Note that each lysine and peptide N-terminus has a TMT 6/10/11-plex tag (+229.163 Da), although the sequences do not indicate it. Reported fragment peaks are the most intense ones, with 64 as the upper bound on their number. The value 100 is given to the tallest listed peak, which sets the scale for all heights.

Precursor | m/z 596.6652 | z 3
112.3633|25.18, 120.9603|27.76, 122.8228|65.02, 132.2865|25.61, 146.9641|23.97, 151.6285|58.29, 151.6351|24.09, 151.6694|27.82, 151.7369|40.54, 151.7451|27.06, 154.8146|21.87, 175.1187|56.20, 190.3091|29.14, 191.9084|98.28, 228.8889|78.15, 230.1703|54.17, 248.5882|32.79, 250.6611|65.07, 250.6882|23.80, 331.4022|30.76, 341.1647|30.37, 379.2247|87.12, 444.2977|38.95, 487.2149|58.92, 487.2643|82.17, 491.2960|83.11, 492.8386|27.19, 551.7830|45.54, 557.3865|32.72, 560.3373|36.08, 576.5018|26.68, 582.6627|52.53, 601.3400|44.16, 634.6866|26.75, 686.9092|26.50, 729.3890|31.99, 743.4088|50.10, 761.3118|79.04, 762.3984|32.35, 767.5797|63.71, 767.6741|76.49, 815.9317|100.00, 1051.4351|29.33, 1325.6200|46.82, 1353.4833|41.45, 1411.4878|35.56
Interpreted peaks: 175.12: y1, 601.34: y6, 379.22: y7^2, 487.26: y9^2, 551.78: y10^2, 729.39: y13^2, 444.30: b2, 557.39: b3, 743.41: b11^2, 230.17: whole tag
Match: TLLEETDRLNAAGR (prob. 99%)
Mods: only the fixed ones; Calculated mass: 1786.9740 Da; Precursor neutral mass: 1786.974 Da; Stretches of unproven order: T6-D7, L9-A11, A12-G13

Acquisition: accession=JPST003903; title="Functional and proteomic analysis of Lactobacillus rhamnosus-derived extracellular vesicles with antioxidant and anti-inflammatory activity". The analysed material came from Lacticaseibacillus rhamnosus. Sample details: strain: BS-Pro-8 (KCTC 15876BP); material: bacterial vesicles (extracellular vesicles and cell-derived vesicles, pooled); method: TMT 6-plex, nano-LC C18, Orbitrap Exploris 480; tmt channels: extracellular vesicles and cell-derived vesicles. Proteins were digested with trypsin. Fragmentation type: HCD.